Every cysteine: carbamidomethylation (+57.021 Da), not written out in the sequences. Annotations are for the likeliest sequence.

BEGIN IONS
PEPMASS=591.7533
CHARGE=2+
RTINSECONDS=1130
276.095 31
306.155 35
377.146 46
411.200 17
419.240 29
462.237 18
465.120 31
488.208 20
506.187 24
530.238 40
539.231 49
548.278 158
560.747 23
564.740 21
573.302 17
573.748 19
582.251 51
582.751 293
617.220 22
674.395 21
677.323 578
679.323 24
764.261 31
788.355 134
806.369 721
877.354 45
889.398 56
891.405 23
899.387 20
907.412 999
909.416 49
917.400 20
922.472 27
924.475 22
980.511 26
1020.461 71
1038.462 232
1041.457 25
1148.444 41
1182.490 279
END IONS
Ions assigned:
m/z 907.412: y_7
m/z 806.369: y_6
m/z 677.323: y_5
m/z 582.751: p-18(2+)
m/z 548.278: y_4
m/z 788.355: y_6-18
m/z 889.398: y_7-18
m/z 539.231: y_9-18(2+)
m/z 377.146: b_4
m/z 877.354: b_8
m/z 306.155: y_2
m/z 419.240: y_3
m/z 506.187: b_5
m/z 617.220: b_6-18
Best match: SGMTEEELMR 99%
Modifications: none; Elemental formula: C46H79N13O19S2; Error: -11.5 ppm; Intensity explained: 73%; Backbone bonds with an ion: 6 of 9; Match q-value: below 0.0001; Residues the ladder does not order: S1-M3, M9-R10

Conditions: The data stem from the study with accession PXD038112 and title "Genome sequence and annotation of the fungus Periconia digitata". Origin (species): Periconia digitata. Experimental condition: strain: Y3 (CNCM I-4278); material: mycelium. Proteins were cut into peptides with trypsin. The spectra were recorded on timsTOF Pro.